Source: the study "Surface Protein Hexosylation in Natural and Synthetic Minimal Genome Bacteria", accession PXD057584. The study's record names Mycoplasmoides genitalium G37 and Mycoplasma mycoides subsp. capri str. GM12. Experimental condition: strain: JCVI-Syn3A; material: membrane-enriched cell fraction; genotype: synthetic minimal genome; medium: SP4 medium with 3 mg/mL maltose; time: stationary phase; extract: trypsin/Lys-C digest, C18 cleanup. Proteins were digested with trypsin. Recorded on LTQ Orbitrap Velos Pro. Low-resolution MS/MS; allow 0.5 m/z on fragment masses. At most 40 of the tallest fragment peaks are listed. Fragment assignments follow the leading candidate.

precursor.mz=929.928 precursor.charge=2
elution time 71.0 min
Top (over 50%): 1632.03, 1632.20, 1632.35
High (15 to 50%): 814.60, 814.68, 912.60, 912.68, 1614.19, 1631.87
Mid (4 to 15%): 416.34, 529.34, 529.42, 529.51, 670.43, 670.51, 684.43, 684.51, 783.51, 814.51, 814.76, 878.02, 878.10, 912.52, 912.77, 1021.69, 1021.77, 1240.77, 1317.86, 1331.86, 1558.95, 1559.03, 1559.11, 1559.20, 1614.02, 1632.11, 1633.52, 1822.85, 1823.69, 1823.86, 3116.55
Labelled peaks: y6-NH3 at 684.51, y15-H2O++ at 814.76, y11 at 1240.77
Proposed sequence: DPTAYASSSYDVNPFPK
Posterior probability: 60%
Close rivals: other (40%)